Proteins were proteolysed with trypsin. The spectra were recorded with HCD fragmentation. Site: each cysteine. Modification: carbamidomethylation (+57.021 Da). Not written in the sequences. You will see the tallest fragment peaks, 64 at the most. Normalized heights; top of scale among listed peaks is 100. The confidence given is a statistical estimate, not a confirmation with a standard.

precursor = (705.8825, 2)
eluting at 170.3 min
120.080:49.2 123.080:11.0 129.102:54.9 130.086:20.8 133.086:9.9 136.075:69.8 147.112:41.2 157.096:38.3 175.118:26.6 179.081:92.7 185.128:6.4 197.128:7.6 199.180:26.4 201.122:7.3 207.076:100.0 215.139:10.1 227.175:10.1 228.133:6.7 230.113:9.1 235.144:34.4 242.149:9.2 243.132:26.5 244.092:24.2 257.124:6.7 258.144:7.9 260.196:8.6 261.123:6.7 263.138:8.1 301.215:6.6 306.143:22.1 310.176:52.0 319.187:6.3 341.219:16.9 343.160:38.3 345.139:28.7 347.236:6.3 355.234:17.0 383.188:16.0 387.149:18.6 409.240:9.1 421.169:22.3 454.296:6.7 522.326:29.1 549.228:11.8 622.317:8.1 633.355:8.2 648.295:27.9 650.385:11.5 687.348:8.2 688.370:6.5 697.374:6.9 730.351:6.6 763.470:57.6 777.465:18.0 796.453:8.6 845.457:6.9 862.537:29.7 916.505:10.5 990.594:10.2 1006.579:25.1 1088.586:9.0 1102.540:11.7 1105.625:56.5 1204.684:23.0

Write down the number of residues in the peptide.
The peptide has 11 residues.

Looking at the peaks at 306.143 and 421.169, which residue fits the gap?
Delta = 115.026; match: aspartate (D) (residue mass 115.027).

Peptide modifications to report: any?
Yes. On the peptide: carbamylation on the N-terminus.

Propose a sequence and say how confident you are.
[+43.0058]-YVDQVLQLVYK, 0.99

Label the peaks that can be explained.
207.076,b1
179.081,a1
136.075,imm. Y
763.470,y6
1105.625,y9
129.102,y1-H2O
310.176,y2
147.112,y1
343.160,internal-VDQ
235.144,internal-VY-CO
862.537,y7
522.326,y4
648.295,b5
244.092,internal-DQ
1204.684,y10
421.169,b3
306.143,b2
130.086,y1-NH3
355.234,internal-LQL
341.219,internal-QVL
549.228,b4
650.385,y5
990.594,y8
242.149,internal-LQ
409.240,y3
1088.586,y9-NH3
633.355,y5-NH3
263.138,internal-VY
697.374,prec-NH3++
228.133,internal-QV

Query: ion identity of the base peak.
m/z: 207.076 | Ion: b1 | Description: the first residue (Y), charge 1+

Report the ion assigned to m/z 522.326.
It is y4 at m/z 522.326: the last 4 residues (LVYK), charge 1+.

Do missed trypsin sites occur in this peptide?
Missed sites: 0.